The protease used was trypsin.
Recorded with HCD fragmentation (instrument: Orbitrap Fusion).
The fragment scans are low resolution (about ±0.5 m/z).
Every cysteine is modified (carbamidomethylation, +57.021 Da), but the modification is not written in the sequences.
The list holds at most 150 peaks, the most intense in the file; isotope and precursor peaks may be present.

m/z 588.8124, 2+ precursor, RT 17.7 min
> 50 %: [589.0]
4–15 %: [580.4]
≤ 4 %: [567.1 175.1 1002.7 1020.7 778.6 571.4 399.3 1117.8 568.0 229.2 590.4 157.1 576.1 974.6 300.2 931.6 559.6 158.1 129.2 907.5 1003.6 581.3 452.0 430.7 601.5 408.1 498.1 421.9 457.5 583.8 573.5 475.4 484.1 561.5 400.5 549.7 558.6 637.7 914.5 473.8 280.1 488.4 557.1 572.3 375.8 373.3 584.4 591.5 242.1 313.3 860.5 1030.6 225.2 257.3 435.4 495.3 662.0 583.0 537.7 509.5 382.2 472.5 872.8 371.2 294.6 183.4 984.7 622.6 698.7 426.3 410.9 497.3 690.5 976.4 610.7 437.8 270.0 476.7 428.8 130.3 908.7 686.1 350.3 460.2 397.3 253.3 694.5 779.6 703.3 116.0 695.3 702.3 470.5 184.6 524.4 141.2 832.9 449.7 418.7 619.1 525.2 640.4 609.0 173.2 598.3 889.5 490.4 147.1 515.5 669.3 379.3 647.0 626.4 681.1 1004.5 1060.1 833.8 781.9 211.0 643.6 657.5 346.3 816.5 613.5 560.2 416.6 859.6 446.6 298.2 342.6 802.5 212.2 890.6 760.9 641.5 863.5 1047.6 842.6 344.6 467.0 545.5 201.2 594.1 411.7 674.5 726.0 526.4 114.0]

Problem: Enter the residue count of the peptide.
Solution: 11 residues in total.

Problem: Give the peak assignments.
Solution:
| m/z | ion |
|---|---|
| 175.1 | y1 +R |
| 475.4 | y5 |
| 778.6 | y8 +AMT |
| 907.5 | y9 +E |
| 1020.7 | y10 +I |
| 399.3 | b3 +RIE |
| 601.5 | b5 +AM |
| 702.3 | b6 +T |
| 860.5 | b8 +GT |
| 931.6 | b9 +A |
| 1002.7 | b10 +A |
| 157.1 | y1-H2O |
| 253.3 | b2-NH3 |
| 382.2 | b3-NH3 |
| 584.4 | b5-NH3 |
| 914.5 | b9-NH3 |
| 129.2 | a1 |
| 400.5 | b3 iso1 |
| 779.6 | y8 iso1 |
| 1003.6 | b10 iso1 |

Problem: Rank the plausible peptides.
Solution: RIEAMTGTAAR
Confidence: 99%

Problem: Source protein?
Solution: Alanine--tRNA ligase (alaS, A9W5Y4), residues 709 to 719.